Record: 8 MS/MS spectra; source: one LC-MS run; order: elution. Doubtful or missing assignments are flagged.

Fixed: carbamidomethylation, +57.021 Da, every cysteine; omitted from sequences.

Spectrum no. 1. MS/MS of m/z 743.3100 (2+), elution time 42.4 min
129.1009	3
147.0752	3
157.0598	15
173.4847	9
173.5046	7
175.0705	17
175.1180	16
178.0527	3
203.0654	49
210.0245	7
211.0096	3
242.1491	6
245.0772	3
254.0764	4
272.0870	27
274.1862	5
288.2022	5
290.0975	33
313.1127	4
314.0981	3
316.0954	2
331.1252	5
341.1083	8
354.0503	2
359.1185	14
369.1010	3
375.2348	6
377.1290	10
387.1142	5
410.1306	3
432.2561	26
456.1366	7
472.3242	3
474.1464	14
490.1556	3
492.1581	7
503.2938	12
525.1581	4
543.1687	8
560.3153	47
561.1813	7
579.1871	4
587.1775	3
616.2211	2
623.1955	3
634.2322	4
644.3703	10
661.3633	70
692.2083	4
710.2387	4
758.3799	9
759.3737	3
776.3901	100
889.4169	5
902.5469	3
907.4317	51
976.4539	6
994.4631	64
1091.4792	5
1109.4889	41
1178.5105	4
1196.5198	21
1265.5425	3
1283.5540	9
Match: SDSSDSMDTGAGSIR 99%
Marked peaks: {"y1": 175.12, "y2": 288.20, "y3": 375.23, "y4": 432.26, "y5": 503.29, "y6": 560.32, "y7": 661.36, "y8": 776.39, "y9": 907.43, "y10": 994.46, "y11": 1109.49, "y12": 1196.52, "y13": 1283.55, "b2": 203.07, "b3": 290.10, "b4": 377.13, "b5": 492.16, "b6": 579.19, "y8-H2O": 758.38, "y9-H2O": 889.42, "y10-H2O": 976.45, "y11-H2O": 1091.48, "y12-H2O": 1178.51, "y13-H2O": 1265.54, "b3-H2O": 272.09, "b4-H2O": 359.12, "b5-H2O": 474.15, "b6-H2O": 561.18, "a2": 175.07}

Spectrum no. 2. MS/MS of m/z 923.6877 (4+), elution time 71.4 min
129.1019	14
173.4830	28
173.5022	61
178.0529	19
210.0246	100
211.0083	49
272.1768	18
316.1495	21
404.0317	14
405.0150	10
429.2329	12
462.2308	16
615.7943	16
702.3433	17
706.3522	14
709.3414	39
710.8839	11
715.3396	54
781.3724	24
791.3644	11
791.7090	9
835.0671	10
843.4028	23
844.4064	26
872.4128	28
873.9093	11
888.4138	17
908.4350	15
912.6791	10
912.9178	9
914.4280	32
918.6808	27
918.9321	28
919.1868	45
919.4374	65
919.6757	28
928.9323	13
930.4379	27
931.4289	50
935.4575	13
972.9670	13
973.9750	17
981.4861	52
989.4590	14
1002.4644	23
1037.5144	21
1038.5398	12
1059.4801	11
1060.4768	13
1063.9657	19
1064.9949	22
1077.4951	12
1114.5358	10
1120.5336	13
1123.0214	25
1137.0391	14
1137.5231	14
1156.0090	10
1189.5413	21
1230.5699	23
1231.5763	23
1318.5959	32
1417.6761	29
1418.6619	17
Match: ERSEVTGETSLEKN[Deamidated]GQEAGPATPTSTTSHMLASER via the M+2 peak 90%
Marked peaks: {"y4": 462.23, "y6": 706.35, "y7": 843.40, "y8": 930.44, "y13": 1417.68, "y13(2+)": 709.34, "y17(2+)": 872.41, "y21(2+)": 1064.99, "y23(3+)": 791.36, "b6": 702.34, "b8": 888.41, "b9": 989.46, "b12": 1318.60, "b14(2+)": 781.37, "b16(2+)": 873.91, "b19(2+)": 1002.46, "b22(2+)": 1137.04, "y10-H2O": 1114.54, "b13-NH3(2+)": 715.34, "b21-H2O(2+)": 1077.50, "precursor-H2O(4+)": 918.68, "precursor-NH3(4+)": 918.93, "int(SEV)": 316.15, "y7+i": 844.41, "precursor-NH3(4+)+i": 919.19, "precursor-NH3(4+)+2i": 919.44}

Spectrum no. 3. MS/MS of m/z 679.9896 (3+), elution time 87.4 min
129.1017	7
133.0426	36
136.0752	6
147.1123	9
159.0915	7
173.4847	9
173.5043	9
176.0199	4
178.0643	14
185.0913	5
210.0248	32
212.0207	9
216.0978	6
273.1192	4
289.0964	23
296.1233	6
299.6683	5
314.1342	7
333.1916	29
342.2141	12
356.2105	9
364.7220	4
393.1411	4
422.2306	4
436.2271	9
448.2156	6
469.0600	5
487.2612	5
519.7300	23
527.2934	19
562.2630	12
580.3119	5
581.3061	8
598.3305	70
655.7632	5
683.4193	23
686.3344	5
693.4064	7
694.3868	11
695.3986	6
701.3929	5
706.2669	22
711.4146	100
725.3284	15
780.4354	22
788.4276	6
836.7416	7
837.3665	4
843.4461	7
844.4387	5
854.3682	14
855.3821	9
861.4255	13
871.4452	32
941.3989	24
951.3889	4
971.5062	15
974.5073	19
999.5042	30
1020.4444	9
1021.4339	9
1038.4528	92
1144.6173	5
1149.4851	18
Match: QRLEALCQPSEYNDWK via the M+1 peak 99%
Marked peaks: {"y1": 147.11, "y2": 333.19, "y3": 448.22, "y4": 562.26, "y5": 725.33, "y6": 854.37, "y7": 941.40, "y8": 1038.45, "y8(2+)": 519.73, "b4": 527.29, "b5": 598.33, "b5(2+)": 299.67, "b6": 711.41, "b6(2+)": 356.21, "b7": 871.45, "b7(2+)": 436.23, "b8": 999.50, "y1-H2O": 129.10, "y3-NH3(2+)": 216.10, "y4-NH3(2+)": 273.12, "y8-H2O": 1020.44, "y8-NH3": 1021.43, "y9-NH3": 1149.49, "b5-NH3": 581.31, "b6-H2O": 693.41, "b6-NH3": 694.39, "a6": 683.42, "a7": 843.45, "a8": 971.51, "int(PS)": 185.09, "int(CQ)": 289.10, "int(PSE-H2O)": 296.12, "int(PSE)": 314.13, "int(YND)": 393.14, "int(PSEYND)": 706.27, "immonium C(cam)": 133.04, "immonium Y": 136.08, "immonium W": 159.09}

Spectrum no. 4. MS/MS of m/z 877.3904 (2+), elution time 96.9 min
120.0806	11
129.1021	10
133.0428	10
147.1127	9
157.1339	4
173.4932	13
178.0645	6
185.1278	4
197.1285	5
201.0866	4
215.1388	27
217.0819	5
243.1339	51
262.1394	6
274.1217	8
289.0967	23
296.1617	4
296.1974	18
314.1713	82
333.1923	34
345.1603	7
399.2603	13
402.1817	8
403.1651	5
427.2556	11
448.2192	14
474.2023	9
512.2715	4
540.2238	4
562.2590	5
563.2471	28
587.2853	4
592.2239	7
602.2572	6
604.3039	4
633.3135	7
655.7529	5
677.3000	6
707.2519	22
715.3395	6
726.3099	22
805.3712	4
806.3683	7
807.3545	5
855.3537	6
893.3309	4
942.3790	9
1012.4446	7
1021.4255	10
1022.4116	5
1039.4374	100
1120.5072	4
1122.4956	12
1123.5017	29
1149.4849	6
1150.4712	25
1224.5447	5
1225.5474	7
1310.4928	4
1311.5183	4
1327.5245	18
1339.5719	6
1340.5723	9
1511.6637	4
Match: LEALCQPSEYN[Deamidated]DWK 99%
Marked peaks: {"y1": 147.11, "y2": 333.19, "y3": 448.22, "y4": 563.25, "y5": 726.31, "y6": 855.35, "y7": 942.38, "y8": 1039.44, "y10": 1327.52, "b2": 243.13, "b3": 314.17, "b4": 427.26, "b5": 587.29, "b6": 715.34, "y1-H2O": 129.10, "y8-H2O": 1021.43, "y8-NH3": 1022.41, "y9-H2O": 1149.48, "y9-NH3": 1150.47, "y10-NH3": 1310.49, "y10-NH3(2+)": 655.75, "b3-H2O": 296.16, "a2": 215.14, "a4": 399.26, "int(AL-CO)": 157.13, "int(AL)": 185.13, "int(EA)": 201.09, "int(SE)": 217.08, "int(LC)": 274.12, "int(CQ)": 289.10, "int(ALC)": 345.16, "int(LCQ)": 402.18, "int(EALC)": 474.20, "int(PSEYN[Deamidated])": 592.22, "int(PSEYN[Deamidated]D)": 707.25, "immonium C(cam)": 133.04}

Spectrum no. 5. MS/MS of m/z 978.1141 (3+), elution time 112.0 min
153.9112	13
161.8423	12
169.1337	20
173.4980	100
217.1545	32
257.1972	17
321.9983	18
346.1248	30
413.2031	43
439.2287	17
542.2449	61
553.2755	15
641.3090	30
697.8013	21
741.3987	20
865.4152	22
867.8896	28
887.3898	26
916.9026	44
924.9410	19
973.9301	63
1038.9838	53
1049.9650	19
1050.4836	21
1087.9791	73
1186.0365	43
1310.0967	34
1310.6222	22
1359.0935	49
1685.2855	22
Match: KKPS[Phospho]EGEEEAASAGGPQVNPMPVTDEVV 40%; KKPSEGEEEAAS[Phospho]AGGPQVNPMPVTDEVV 40%
Marked peaks (top candidate): {"y2": 217.15, "b2": 257.20, "b13(2+)": 697.80, "b18(2+)": 916.90, "b19(2+)": 973.93, "b21(2+)": 1087.98, "b23(2+)": 1186.04, "y12-NH3": 1310.62, "b19-H3PO4(2+)": 924.94, "b21-H3PO4(2+)": 1038.98, "int(TDE)": 346.12, "int(PVTD)": 413.20, "int(PQVN)": 439.23, "int(PVTDE)": 542.24}

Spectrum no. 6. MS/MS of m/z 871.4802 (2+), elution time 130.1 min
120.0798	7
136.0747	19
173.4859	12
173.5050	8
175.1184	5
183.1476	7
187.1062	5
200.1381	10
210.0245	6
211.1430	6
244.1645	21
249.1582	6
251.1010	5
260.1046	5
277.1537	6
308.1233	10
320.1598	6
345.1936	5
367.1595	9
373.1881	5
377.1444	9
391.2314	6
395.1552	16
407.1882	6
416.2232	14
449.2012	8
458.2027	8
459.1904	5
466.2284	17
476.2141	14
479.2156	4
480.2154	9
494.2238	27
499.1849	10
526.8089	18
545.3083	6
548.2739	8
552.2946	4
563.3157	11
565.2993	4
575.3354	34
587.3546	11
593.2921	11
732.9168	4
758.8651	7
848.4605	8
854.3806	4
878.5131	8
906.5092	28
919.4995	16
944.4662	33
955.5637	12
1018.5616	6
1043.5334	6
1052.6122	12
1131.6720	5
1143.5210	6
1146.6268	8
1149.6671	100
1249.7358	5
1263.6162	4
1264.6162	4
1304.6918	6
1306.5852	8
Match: VSSGYVPPPVATPFVPK 90%
Marked peaks: {"y2": 244.16, "y5": 587.35, "y9": 955.56, "y10": 1052.61, "y10(2+)": 526.81, "y11": 1149.67, "y11(2+)": 575.34, "b2": 187.11, "b5": 494.22, "b6": 593.29, "b5-H2O": 476.21, "a5": 466.23, "a6": 565.30, "int(SGY)": 308.12, "int(GYV)": 320.16, "int(VPPP)": 391.23, "int(SSGY)": 395.16, "int(PPPVAT)": 563.32, "immonium F": 120.08, "immonium Y": 136.07}

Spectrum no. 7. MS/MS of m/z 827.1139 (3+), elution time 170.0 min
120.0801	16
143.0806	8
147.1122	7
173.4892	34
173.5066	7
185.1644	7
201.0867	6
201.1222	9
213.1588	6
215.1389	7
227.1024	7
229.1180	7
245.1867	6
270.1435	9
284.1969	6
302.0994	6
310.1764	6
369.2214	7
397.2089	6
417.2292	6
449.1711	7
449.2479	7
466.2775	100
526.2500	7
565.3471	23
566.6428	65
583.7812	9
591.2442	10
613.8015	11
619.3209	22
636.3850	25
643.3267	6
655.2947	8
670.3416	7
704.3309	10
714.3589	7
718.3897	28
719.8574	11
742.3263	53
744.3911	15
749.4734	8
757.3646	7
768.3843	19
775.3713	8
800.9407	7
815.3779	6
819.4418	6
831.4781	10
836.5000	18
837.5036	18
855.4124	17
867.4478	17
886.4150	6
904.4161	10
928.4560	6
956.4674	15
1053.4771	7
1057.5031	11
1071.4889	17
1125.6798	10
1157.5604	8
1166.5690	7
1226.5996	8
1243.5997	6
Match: LVACAQN[Deamidated]GLEVSLSSLSLAVPPPR 85%
Marked peaks: {"y3": 369.22, "y4": 466.28, "y5": 565.35, "y6": 636.39, "y7": 749.47, "y8": 836.50, "b2": 213.16, "b3": 284.20, "b6": 643.33, "b8": 815.38, "b9": 928.46, "b10": 1057.50, "b12": 1243.60, "y4-NH3": 449.25, "a2": 185.16, "y8+i": 837.50}

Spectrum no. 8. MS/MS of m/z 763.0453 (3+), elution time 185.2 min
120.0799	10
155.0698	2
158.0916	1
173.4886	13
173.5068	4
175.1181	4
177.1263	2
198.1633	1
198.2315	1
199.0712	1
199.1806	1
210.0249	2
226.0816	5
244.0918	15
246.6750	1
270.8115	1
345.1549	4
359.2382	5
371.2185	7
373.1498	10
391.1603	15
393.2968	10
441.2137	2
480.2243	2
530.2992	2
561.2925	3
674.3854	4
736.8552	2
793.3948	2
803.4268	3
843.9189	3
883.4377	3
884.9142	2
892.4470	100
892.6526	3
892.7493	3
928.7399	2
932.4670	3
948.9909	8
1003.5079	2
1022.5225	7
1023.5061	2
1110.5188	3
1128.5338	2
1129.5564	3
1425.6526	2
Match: no peptide assigned

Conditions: The specimen is from Mus musculus. Cells lysed in 4% sodium deoxycholate, reduced with DTT, alkylated with iodoacetamide, trypsin digested overnight, SDC removed by TFA precipitation, desalted on Oasis HLB µElution plate; LC-MS/MS on Orbitrap Fusion Lumos. The enzyme used for digestion was trypsin. Fragment spectra were generated by HCD and measured on Orbitrap Fusion Lumos.